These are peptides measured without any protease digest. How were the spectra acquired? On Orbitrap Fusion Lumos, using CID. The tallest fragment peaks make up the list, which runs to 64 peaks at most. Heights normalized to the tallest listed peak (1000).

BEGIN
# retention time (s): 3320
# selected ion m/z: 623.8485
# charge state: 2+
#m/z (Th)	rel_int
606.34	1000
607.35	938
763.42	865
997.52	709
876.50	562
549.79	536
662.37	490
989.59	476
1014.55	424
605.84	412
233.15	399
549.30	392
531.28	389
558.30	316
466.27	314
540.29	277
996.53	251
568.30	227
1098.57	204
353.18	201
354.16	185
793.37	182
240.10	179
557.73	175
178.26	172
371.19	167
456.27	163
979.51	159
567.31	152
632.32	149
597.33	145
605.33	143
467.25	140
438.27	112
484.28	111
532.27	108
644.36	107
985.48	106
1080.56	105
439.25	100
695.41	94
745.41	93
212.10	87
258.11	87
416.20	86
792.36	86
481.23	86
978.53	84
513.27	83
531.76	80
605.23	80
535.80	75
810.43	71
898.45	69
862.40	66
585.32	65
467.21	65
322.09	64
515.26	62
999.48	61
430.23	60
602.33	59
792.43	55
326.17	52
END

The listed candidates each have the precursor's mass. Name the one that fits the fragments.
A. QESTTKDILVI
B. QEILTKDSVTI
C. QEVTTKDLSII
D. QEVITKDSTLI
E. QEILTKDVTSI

Final answer: B, QEILTKDSVTI. b and y ions that find a matching peak: 3 for A, 11 for B, 3 for C, 3 for D and 9 for E.

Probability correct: 99%
Peak assignments: 233.15 [y2+]; 240.10 [b2-H2O+]; 258.11 [b2+]; 353.18 [b3-H2O+]; 354.16 [b3-NH3+]; 371.19 [b3+]; 430.23 [int KDSV]; 466.27 [b4-H2O+]; 467.25 [b4-NH3+]; 484.28 [b4+]; 549.30 [b10-H2O++]; 549.79 [b10-NH3++]; 558.30 [b10++]; 567.31 [b5-H2O+]; 568.30 [b5-NH3+]; 585.32 [b5+]; 644.36 [y6-H2O+]; 662.37 [y6+]; 695.41 [b6-H2O+]; 745.41 [y7-H2O+]; 763.42 [y7+]; 810.43 [b7-H2O+]; 876.50 [y8+]; 898.45 [b8-NH3+]; 989.59 [y9+]; 996.53 [b9-H2O+]; 997.52 [b9-NH3+]; 1014.55 [b9+]; 1098.57 [b10-NH3+]